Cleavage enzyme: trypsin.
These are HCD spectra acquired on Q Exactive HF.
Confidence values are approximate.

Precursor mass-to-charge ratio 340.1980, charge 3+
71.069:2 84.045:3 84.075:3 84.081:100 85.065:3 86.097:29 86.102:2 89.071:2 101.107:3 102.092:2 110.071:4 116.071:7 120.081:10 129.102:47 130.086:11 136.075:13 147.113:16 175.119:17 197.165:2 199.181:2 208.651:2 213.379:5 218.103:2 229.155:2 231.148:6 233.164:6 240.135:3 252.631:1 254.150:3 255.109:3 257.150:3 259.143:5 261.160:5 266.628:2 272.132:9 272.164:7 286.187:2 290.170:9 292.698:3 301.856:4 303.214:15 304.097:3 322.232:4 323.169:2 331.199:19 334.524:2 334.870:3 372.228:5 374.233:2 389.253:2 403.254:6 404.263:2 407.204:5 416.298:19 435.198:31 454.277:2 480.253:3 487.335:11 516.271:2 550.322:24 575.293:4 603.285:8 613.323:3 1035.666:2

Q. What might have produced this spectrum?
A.
1. DRYPALKR (0.99)

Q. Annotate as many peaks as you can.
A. 84.081 [Imm-K-NH3], 435.198 [b3], 86.097 [Imm-L/I], 416.298 [y3], 175.119 [y1], 303.214 [y2], 136.075 [Imm-Y], 487.335 [y4], 272.132 [b2], 603.285 [b5], 407.204 [a3], 301.856 [y7 3+], 575.293 [a5], 101.107 [Imm-K], 255.109 [b2-NH3], 292.698 [y5 2+], 334.524 [precursor-NH3 3+], 208.651 [y3 2+], 286.187 [y2-NH3], 218.103 [b3 2+], 374.233 [y6 2+], 266.628 [b4 2+]